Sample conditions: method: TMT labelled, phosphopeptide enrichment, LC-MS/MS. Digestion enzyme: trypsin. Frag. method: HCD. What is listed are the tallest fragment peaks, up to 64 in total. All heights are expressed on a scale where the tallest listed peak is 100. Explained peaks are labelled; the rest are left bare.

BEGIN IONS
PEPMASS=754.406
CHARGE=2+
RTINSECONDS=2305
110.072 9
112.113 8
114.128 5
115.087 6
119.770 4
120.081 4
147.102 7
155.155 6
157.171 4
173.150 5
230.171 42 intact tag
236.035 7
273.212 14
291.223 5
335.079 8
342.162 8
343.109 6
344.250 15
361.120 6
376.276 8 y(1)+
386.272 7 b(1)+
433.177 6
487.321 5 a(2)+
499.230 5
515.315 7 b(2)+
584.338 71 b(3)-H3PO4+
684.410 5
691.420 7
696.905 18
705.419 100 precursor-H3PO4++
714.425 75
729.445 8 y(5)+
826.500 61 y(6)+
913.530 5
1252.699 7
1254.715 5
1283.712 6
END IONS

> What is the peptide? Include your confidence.
(+229.16)-RES(+79.97)PPAGQK(+229.16) (99%)

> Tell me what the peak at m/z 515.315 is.
The peak at m/z 515.315 is assigned to b(2)+, which represents the first 2 residues (RE), charge 1+.